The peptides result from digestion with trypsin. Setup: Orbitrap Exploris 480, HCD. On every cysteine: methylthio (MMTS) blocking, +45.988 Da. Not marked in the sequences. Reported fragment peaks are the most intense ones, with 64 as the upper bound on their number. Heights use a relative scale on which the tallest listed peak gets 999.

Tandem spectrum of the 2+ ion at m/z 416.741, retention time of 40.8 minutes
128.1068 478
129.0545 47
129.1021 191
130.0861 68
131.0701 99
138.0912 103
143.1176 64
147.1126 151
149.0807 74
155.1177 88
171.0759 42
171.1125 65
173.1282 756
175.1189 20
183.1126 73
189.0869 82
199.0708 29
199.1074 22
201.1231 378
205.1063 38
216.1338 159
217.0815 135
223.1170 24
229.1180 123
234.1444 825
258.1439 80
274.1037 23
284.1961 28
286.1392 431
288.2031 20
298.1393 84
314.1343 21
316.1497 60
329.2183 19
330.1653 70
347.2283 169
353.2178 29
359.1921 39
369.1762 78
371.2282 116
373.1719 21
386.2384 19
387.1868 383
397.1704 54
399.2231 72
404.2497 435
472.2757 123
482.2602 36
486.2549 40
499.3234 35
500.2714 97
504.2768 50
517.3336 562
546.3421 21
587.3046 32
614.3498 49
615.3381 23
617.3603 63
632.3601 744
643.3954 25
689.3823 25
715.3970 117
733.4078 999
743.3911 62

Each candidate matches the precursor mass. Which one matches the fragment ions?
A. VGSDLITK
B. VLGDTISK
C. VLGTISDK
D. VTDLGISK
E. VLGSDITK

Answer: D (VTDLGISK). Compare the matched b and y ions: 2 for A, 5 for B, 3 for C, 10 for D and 2 for E.

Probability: 99%
Peak identities: 129.1021 -> y1-H2O, 130.0861 -> y1-NH3, 143.1176 -> int. LG-CO, 147.1126 -> y1, 171.1125 -> int. LG, 173.1282 -> a2, 183.1126 -> b2-H2O, 189.0869 -> int. TD-CO, 199.0708 -> int. TD-H2O, 201.1231 -> b2, 216.1338 -> y2-H2O, 217.0815 -> int. TD, 229.1180 -> int. DL, 234.1444 -> y2, 258.1439 -> int. GIS, 284.1961 -> int. LGI, 286.1392 -> int. DLG, 298.1393 -> b3-H2O, 316.1497 -> b3, 329.2183 -> y3-H2O, 330.1653 -> int. TDL, 347.2283 -> y3, 371.2282 -> int. LGIS, 386.2384 -> y4-H2O, 387.1868 -> int. TDLG, 399.2231 -> int. DLGI, 404.2497 -> y4, 486.2549 -> b5, 499.3234 -> y5-H2O, 517.3336 -> y5, 614.3498 -> y6-H2O, 615.3381 -> y6-NH3, 632.3601 -> y6, 715.3970 -> y7-H2O, 733.4078 -> y7